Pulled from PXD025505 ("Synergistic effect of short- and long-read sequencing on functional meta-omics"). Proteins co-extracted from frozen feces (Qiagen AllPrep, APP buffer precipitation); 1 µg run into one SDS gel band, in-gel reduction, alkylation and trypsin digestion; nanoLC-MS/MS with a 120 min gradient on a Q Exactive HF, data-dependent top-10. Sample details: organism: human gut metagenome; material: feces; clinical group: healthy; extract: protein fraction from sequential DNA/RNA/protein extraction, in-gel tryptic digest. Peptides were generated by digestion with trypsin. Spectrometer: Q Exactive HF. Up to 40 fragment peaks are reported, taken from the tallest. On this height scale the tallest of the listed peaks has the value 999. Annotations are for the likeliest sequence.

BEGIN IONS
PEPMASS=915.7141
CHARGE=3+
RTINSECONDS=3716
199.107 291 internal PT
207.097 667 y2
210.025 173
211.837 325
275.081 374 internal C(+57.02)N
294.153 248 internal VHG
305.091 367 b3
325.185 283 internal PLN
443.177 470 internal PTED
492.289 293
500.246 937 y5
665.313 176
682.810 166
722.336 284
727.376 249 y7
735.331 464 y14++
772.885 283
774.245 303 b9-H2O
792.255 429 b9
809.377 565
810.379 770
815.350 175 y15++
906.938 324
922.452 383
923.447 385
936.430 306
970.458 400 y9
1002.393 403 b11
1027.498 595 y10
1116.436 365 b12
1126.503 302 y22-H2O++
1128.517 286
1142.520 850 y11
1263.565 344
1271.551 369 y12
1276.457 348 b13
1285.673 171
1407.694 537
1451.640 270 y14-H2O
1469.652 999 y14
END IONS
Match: SGC(+57.02)NGDSGGPLNC(+57.02)PTEDGGWQVHGVTS
Assignment confidence: strong
Modified residues: carbamidomethylation on C3 and carbamidomethylation on C13
Chemical formula: C110H165N35O44S2
Calculated monoisotopic mass: 2744.1191 Da
Mass error: +0.5 ppm
Cleavages seen: 12 of 26
Measured neutral mass: 2744.120 Da
Specificity: one end was not made by the enzyme
Residues whose order the peaks leave open: S1-C3, N4-G9, P10-L11, P14-T15, G19-W20, Q21-V22, H23-V25, T26-S27